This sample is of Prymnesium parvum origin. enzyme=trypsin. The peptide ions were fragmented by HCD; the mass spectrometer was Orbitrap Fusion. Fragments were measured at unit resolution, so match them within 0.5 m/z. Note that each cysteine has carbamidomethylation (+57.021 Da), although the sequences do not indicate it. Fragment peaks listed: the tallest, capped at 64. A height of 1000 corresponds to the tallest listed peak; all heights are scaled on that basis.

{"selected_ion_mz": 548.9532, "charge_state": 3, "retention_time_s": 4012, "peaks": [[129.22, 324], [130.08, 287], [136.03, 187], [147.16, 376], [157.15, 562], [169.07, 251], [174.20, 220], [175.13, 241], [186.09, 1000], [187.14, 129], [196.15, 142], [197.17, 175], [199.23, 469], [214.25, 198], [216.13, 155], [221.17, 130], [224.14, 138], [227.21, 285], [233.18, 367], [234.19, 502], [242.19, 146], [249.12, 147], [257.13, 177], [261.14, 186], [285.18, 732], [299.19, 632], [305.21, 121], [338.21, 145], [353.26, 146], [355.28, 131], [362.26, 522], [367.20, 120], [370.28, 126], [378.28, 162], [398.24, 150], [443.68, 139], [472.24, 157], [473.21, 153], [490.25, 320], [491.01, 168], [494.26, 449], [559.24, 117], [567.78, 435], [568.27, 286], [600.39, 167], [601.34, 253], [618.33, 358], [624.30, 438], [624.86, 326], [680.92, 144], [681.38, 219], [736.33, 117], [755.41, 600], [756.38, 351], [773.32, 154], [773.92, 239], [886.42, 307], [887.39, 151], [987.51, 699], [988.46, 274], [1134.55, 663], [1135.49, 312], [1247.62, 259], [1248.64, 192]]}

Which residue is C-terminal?
Lysine (K)

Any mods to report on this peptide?
No, none.

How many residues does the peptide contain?
Its length is 15 residues.

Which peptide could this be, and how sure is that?
VGQLLFTMHQQGASK
Est. probability: 99%

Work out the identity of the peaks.
129.22 (a_2 or y_1-H2O), 147.16 (y_1), 157.15 (b_2), 216.13 (y_2-H2O), 234.19 (y_2), 257.13 (a_3), 285.18 (b_3), 305.21 (y_3), 362.26 (y_4), 370.28 (a_4), 378.28 (y_7(2+)), 398.24 (b_4), 443.68 (y_8(2+)), 472.24 (y_5-H2O), 490.25 (y_5), 494.26 (y_9(2+)), 567.78 (y_10(2+)), 600.39 (y_6-H2O), 601.34 (y_6-NH3), 618.33 (y_6), 624.30 (y_11(2+)), 680.92 (y_12(2+)), 755.41 (y_7), 756.38 (y_7 M+1), 773.32 (y_14(2+)), 886.42 (y_8), 887.39 (y_8 M+1), 987.51 (y_9), 988.46 (y_9 M+1), 1134.55 (y_10), 1135.49 (y_10 M+1), 1247.62 (y_11), 1248.64 (y_11 M+1)

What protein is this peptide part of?
Peptidase C14 caspase domain-containing protein (AB1Y20_017127, A0AB34IBU0), residues 335 to 349.